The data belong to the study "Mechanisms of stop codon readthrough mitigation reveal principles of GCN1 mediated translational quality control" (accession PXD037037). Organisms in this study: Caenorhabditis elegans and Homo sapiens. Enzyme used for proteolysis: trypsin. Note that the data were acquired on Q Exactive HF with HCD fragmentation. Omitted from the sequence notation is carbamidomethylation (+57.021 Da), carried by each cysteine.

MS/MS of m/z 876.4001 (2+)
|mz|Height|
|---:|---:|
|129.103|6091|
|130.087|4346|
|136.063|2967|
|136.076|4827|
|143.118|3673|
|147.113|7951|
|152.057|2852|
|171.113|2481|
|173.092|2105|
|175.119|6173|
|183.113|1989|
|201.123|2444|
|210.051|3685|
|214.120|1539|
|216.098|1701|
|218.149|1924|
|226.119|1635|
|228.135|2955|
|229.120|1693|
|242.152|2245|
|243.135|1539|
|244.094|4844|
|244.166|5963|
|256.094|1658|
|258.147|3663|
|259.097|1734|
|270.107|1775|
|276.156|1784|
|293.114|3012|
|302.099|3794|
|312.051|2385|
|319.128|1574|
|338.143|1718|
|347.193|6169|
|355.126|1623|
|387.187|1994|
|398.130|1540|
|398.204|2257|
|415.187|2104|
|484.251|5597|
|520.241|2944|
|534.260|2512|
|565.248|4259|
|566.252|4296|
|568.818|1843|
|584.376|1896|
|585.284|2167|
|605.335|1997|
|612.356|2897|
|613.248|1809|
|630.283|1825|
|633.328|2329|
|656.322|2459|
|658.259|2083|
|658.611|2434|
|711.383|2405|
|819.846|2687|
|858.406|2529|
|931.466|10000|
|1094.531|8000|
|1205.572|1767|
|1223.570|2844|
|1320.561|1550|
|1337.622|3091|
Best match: LN(deam)GENEYGYNLHAEK
Posterior probability: 0.95
PTMs: deamidation on N2
Calculated mass: 1750.7798 Da
Intensity explained: 45%
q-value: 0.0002
Organism: Caenorhabditis elegans
Precursor neutral mass: 1750.786 Da
Stretches of unproven order: G3-E4, G8-Y9, N10-L11
Assignments: 147.113 y1; 276.156 y2; 347.193 y3; 484.251 y4; 711.383 y6; 931.466 y8; 1094.531 y9; 1223.570 y10; 1337.622 y11; 819.846 y14²⁺; 229.120 b2; 415.187 b4; 658.259 b6; 129.103 y1-H2O; 130.087 y1-NH3; 1205.572 y10-H2O; 201.123 a2; 258.147 a3; 387.187 a4; 302.099 internal-N(deam)GE; 338.143 internal-HAE; 136.076 imm Y